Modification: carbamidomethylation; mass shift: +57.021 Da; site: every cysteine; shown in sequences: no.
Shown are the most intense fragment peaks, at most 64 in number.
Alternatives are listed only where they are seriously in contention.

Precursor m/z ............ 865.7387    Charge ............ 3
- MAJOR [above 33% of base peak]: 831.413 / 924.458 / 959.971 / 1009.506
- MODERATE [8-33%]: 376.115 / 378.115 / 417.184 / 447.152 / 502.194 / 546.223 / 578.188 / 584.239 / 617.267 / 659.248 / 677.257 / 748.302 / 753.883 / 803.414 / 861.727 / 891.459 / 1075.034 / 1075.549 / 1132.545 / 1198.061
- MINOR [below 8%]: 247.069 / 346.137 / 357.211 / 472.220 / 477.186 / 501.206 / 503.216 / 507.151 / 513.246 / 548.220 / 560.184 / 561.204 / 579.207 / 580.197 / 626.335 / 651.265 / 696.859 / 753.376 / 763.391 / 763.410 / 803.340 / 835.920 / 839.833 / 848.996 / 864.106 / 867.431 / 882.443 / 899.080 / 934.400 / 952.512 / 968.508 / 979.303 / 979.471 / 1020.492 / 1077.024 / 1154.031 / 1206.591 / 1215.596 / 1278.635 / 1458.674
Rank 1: AEMDMVAWGVDLASVEQHINSHR
How sure: near certain
Also possible: none
PTMs: none | Chemical formula: C110H171N33O36S2 | Monoisotopic mass: 2594.2006 Da | Mass error: -2.4 ppm | Bonds covered: 14 of 22 | Protein match: Desmoplakin (DSP, P15924) | Stretches of unproven order: A1-E2, G9-V10, D11-A13, S14-V15, N20-R23
Labelled peaks:
m/z 959.971: y17++
m/z 831.413: y15++
m/z 924.458: y16++
m/z 1009.506: y18++
m/z 447.152: b4
m/z 1075.034: y19++
m/z 578.188: b5
m/z 748.302: b7
m/z 1198.061: y21++
m/z 677.257: b6
m/z 378.115: internal-MDM
m/z 1132.545: y20++
m/z 891.459: y7
m/z 376.115: internal-EMD
m/z 659.248: b6-H2O
m/z 763.391: y6
m/z 753.376: y13++
m/z 507.151: internal-EMDM
m/z 560.184: b5-H2O
m/z 513.246: y4
m/z 1206.591: y10
m/z 626.335: y5
m/z 1020.492: y8

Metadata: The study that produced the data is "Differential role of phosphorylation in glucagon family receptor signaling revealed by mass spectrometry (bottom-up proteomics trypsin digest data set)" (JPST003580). The analysed material came from Homo sapiens. The sample: strain: FreeStyle 293-F; material: cells; treatment: vehicle (DMSO); time: 10 min. Cleaved with trypsin.